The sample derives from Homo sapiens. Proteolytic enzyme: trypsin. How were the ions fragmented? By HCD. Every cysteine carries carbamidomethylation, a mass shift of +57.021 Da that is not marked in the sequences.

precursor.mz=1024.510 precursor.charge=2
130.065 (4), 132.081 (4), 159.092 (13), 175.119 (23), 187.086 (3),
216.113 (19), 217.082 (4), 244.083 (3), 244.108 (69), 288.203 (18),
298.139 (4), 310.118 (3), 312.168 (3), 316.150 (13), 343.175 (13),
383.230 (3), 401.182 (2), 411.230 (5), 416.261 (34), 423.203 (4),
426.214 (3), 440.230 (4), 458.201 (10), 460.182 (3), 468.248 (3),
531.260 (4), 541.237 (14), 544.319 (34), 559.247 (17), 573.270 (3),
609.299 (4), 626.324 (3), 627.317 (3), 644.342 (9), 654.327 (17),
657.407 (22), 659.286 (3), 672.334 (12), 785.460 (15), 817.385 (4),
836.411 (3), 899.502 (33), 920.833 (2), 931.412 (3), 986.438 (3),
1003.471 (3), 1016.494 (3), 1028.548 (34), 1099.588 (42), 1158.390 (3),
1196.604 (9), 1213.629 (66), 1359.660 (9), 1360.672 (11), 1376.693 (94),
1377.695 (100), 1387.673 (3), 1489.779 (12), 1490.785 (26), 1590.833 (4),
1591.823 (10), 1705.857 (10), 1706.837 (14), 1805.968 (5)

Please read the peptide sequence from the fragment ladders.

The precursor ion (m/z 1024.510, charge 2+) has a neutral mass of 2047.005 Da.

Stepping through the y ions from the C-terminus, beginning from water plus a proton (19.018):
y1 175.119: +156.101 = R
y2 288.203: +113.084 = L/I
y3 416.261: +128.058 = Q
y4 544.319: +128.058 = Q
y5 657.407: +113.088 = L/I
y6 785.460: +128.053 = Q
y7 899.502: +114.042 = N
y8 1028.548: +129.046 = possibly E
y9 1099.588: +71.040 = A
y10 1213.629: +114.041 = N
y11 1376.693: +163.064 = Y
y12 1489.779: +113.086 = L/I
y13 1590.833: +101.054 = T
y14 1705.857: +115.024 = D
Spacing between the final y ion and MH+: 342.16 = a gap that this step does not resolve

b series, reading in from the N-terminus, initial value a proton (1.007):
b2 244.108: +243.101 = possibly D + Q, or E + N, or G + W (order not shown)
b3 343.175: +99.067 = V
b4 458.201: +115.026 = D
b5 559.247: +101.046 = T
b6 672.334: +113.087 = L/I

What the steps support is <gap 243.101>VDTLYNA<gap 129.046>NQLQQLR; they leave the rest open. Any L could be I.

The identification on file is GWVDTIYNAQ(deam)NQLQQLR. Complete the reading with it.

GW accounts for the 243.101 gap (calc. 243.101).
Q(deam) accounts for the 129.046 gap (calc. 129.043).
The whole peptide comes to 2047.012 Da, against 2047.005 measured.

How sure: confident, 98%
Matched peaks: 1377.695: y11 isotope; 1376.693: y11; 244.108: b2; 1213.629: y10; 1099.588: y9; 1028.548: y8; 544.319: y4; 416.261: y3; 899.502: y7; 175.119: y1; 657.407: y5; 216.113: a2; 288.203: y2; 559.247: b5; 654.327: b6-H2O; 785.460: y6; 541.237: b5-H2O; 343.175: b3; 316.150: int VDT; 159.092: W immonium; 1489.779: y12; 672.334: b6; 1360.672: y11-NH3 isotope; 458.201: b4; 1705.857: y14; 1359.660: y11-NH3; 644.342: a6; 1196.604: y10-NH3; 217.082: int DT; 817.385: b7-H2O; 1590.833: y13; 298.139: int VDT-H2O; 401.182: int WVD